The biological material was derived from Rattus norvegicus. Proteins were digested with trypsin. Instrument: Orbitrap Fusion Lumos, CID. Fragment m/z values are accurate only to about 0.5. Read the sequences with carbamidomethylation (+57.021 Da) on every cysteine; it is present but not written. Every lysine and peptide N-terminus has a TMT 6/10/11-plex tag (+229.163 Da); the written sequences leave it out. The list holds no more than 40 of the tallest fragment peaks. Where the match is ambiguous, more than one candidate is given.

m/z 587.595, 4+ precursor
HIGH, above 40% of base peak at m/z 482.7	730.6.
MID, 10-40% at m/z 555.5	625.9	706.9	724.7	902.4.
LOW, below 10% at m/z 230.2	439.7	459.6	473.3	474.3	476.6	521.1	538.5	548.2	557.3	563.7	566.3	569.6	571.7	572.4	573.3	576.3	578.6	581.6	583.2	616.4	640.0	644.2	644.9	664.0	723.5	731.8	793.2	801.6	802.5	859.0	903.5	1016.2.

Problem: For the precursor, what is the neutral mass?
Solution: 2346.351 Da. Working: subtract the proton mass 1.00728 from the m/z, then multiply by 4.

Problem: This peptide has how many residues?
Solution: The peptide has 13 residues.

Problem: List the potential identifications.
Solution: AESQAADEKKEPK 0.95

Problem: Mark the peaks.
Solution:
| m/z | ion |
|---|---|
| 473.3 | y2 |
| 723.5 | y6++ |
| 482.7 | y6+++ |
| 902.4 | b7 |
| 625.9 | b11+++ |
| 474.3 | y2 13C |
| 903.5 | b7 13C |

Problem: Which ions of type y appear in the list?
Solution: y2 and y6.